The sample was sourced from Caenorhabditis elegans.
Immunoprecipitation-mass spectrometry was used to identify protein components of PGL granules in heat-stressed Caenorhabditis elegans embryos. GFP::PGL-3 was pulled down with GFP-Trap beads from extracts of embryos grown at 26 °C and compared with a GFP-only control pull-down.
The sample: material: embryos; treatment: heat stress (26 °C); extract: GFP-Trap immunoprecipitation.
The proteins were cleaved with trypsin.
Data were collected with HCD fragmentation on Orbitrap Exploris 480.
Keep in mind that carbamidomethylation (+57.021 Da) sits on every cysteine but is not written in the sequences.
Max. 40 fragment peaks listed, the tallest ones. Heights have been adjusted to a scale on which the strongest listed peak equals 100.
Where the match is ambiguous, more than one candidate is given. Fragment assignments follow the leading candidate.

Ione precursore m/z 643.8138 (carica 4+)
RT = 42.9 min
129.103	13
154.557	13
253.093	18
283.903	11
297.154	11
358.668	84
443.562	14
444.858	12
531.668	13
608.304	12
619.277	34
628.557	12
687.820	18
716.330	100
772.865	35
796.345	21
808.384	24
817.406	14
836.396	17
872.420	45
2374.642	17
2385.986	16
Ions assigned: b2 at 253.093, y7++ at 358.668, y6 at 619.277, b12++ at 687.820, y7 at 716.330, b14++ at 772.865, b7 at 796.345, b15++ at 808.384, b16++ at 872.420
Hits:
1) DHESDLVVLNHDIGAQLPGGNSER (90%)
Modifications: none | Chemical formula: C107H170N34O40 | Calculated mass: 2571.2314 Da | Mass error: -2.0 ppm | Explained intensity: 69% | Protein: Saccharopine dehydrogenase (aass-1, U4PFH6) | Organism: Caenorhabditis elegans | Observed mass: 2571.226 Da | Residues whose order the peaks leave open: D1-H2, E3-V7, V8-D12, I13-G14, G19-R24